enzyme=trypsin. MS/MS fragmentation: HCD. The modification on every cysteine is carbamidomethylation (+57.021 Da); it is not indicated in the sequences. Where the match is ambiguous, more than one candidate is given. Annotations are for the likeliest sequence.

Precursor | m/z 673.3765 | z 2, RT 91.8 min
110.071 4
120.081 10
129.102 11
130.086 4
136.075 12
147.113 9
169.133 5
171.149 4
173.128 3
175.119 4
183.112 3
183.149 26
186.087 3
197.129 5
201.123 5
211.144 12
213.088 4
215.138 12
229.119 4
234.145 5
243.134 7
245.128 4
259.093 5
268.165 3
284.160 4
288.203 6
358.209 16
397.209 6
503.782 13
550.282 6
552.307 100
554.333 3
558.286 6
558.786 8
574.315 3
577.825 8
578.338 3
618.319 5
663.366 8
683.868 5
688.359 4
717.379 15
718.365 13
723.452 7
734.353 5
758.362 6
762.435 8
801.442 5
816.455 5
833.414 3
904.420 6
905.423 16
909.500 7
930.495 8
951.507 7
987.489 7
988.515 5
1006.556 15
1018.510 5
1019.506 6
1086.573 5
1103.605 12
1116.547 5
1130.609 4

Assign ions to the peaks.
147.113: y1 +K; 234.145: y2 +S; 550.282: y5 +STQ; 663.366: y6 +L; 762.435: y7 +V; 909.500: y8 +F; 1006.556: y9 +P; 503.782: y9 2+; 1103.605: y10 +P; 552.307: y10 2+; 243.134: b2 +LE; 129.102: y1-H2O; 130.086: y1-NH3; 1086.573: y10-NH3; 215.138: a2; 173.128: LS-CO internal; 183.112: LS-H2O internal; 201.123: LS internal; 245.128: PF internal; 554.333: PPFVL internal; 120.081: immonium F

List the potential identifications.
LEPPFVLSTQSK (confidence 0.90)

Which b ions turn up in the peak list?
b2.

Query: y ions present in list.
y1, y2, y5, y6, y7, y8, y9 and y10.